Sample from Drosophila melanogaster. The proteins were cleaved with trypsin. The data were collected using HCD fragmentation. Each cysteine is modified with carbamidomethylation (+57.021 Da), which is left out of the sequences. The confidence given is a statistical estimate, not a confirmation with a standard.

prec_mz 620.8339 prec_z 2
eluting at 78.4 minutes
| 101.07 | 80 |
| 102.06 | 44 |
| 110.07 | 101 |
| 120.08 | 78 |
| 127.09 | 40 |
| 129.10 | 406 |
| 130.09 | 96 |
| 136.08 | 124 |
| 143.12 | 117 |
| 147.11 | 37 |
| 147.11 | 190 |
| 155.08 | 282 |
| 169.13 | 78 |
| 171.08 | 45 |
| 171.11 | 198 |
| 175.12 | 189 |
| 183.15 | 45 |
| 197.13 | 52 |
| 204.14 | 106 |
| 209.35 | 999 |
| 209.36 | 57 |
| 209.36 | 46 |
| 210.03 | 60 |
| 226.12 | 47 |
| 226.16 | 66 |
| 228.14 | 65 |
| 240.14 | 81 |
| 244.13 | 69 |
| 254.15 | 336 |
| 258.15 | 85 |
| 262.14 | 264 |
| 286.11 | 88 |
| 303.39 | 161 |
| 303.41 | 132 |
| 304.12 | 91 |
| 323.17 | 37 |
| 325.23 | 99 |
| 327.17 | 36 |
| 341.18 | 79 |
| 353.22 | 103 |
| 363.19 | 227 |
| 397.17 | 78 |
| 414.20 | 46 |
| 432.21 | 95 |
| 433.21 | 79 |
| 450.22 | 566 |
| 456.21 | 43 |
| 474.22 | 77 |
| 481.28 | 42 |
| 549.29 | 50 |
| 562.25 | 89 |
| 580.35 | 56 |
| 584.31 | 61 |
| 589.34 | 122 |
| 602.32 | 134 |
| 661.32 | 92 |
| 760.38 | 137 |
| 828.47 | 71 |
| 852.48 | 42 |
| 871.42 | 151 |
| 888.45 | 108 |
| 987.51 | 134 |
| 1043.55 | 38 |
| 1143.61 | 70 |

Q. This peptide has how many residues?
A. It has 12 residues.

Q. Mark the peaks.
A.
147.11	y1
204.14	y2
433.21	y4
562.25	y5
661.32	y6
760.38	y7
888.45	y8
987.51	y9
1143.61	y11
155.08	b2
254.15	b3
353.22	b4
481.28	b5
580.35	b6
129.10	y1-H2O
130.09	y1-NH3
871.42	y8-NH3
127.09	a2
226.16	a3
325.23	a4
101.07	Q immonium
102.06	E immonium

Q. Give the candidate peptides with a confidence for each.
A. PGVVQVVENDGK
How sure: 99%
Runners-up: none

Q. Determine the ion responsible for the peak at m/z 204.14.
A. m/z 204.14 = y2; the last 2 residues (GK), charge 1+.

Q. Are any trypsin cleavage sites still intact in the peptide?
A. No, none.

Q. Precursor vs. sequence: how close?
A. The computed m/z is 620.8302; the error is therefore +5.9 ppm.